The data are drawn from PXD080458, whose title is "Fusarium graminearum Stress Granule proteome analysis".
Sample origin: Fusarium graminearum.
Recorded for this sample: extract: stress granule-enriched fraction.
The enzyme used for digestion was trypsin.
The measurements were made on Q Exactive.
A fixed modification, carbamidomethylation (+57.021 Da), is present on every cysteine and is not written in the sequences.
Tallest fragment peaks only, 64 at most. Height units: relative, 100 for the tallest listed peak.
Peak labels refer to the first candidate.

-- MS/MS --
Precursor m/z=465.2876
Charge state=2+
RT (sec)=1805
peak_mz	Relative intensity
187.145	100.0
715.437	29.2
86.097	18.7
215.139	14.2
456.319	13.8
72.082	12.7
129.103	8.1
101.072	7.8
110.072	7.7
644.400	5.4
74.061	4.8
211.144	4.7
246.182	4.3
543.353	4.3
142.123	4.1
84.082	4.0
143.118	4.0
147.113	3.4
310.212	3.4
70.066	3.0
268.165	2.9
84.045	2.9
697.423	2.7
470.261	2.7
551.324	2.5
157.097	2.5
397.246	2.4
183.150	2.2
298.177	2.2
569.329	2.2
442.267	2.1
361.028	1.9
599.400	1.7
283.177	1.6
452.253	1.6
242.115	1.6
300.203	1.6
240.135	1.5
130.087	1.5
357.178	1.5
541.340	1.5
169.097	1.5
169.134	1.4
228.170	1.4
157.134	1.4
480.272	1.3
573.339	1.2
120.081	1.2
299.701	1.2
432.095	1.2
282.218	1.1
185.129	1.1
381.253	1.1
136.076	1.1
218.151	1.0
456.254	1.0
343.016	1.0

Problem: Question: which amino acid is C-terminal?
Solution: That is lysine (K).

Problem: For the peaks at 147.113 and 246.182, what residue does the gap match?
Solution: The distance between the peaks is 99.069, which fits the residue mass of valine (V), 99.068.

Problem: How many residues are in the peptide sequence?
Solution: A total of 9 residues.

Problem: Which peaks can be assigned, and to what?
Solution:
y1+: 147.11
y2+: 246.18
y4+: 456.32
y5+: 543.35
y6+: 644.40
y7+: 715.44
b2+: 215.14
y1-H2O+: 129.10
y1-NH3+: 130.09
y2-H2O+: 228.17
y7-H2O+: 697.42
b3-H2O+: 268.17
a1+: 74.06
a2+: 187.15
IA-CO internal: 157.13
PL-CO internal: 183.15
IA internal: 185.13
PL internal: 211.14
SPL internal: 298.18
PLV internal: 310.21
ATSP internal: 357.18
SPLV internal: 397.25
P immonium: 70.07
V immonium: 72.08
K-NH3 immonium: 84.08
L/I immonium: 86.10

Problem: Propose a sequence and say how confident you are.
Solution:
1. TIATSPLVK (0.99)

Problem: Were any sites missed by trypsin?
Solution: No site was missed.

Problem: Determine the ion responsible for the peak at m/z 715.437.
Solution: m/z 715.437 is due to y7+, that is, the last 7 residues (ATSPLVK), charge 1+.

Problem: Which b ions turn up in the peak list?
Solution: b2.